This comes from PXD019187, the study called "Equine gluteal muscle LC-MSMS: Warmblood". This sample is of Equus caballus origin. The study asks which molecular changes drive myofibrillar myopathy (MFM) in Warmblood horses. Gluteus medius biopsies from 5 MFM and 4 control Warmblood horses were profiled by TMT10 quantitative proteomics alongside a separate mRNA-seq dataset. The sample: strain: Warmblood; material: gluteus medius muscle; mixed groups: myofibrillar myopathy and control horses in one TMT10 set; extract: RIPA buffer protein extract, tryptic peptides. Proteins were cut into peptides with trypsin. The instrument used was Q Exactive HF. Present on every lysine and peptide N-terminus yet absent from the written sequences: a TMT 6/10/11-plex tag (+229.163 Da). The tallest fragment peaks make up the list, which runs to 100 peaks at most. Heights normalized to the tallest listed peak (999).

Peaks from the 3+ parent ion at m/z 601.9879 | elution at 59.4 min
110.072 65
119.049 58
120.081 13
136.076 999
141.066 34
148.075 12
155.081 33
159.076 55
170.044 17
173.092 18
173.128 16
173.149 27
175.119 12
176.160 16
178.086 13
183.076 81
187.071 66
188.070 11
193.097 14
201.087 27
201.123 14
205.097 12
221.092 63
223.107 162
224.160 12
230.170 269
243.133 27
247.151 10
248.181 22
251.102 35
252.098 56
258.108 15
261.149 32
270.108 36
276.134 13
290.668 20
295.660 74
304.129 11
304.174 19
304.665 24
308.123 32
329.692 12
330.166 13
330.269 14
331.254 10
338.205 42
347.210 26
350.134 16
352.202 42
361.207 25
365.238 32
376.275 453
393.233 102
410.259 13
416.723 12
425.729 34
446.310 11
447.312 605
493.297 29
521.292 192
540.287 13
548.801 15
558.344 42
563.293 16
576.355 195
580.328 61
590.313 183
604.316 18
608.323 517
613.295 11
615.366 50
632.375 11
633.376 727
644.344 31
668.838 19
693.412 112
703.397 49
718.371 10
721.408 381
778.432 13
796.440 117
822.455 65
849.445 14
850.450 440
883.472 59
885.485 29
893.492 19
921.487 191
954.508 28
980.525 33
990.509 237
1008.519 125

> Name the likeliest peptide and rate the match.
YQSLEASYGEAK - confident

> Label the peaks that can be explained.
- 376.275: y1
- 447.312: y2
- 224.160: y2 2+
- 576.355: y3
- 633.376: y4
- 796.440: y5
- 883.472: y6
- 954.508: y7
- 393.233: b1
- 521.292: b2
- 608.323: b3
- 721.408: b4
- 850.450: b5
- 921.487: b6
- 1008.519: b7
- 558.344: y3-H2O
- 615.366: y4-H2O
- 778.432: y5-H2O
- 590.313: b3-H2O
- 703.397: b4-H2O
- 990.509: b7-H2O
- 365.238: a1
- 493.297: a2
- 580.328: a3
- 693.412: a4
- 822.455: a5
- 893.492: a6
- 980.525: a7
- 141.066: int(AS-H2O)
- 159.076: int(AS)
- 173.092: int(EA-CO)
- 173.128: int(SL-CO)
- 183.076: int(EA-H2O)
- 187.071: int(GE)
- 193.097: int(YG-CO)
- 201.087: int(EA)
- 201.123: int(SL)
- 221.092: int(YG)
- 223.107: int(SY-CO)
- 243.133: int(LE)
- 251.102: int(SY)
- 258.108: int(GEA)
- 308.123: int(SYG)
- 330.166: int(SLE)
- 350.134: int(YGE)
- 136.076: imm. Y
- 230.170: cleaved tag

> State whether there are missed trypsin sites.
None.